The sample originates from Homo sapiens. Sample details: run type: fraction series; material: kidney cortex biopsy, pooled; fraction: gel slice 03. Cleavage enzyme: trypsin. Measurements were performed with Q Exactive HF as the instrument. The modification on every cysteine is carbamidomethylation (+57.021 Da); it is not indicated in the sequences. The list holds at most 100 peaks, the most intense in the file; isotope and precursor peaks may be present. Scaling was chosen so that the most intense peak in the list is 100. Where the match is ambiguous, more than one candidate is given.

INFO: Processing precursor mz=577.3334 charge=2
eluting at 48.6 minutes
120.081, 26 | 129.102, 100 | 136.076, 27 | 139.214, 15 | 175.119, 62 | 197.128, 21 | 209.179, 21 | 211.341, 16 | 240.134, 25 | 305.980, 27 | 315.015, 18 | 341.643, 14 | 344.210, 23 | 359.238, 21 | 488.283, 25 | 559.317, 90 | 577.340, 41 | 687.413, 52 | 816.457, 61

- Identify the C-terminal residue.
  Arginine (R)

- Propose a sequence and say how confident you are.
  (pyro)-QLIEKAEALR (99%)

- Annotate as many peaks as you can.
  m/z 175.119: y_1
m/z 359.238: y_3
m/z 488.283: y_4
m/z 559.317: y_5
m/z 687.413: y_6
m/z 344.210: y_6(2+)
m/z 816.457: y_7
m/z 197.128: a_2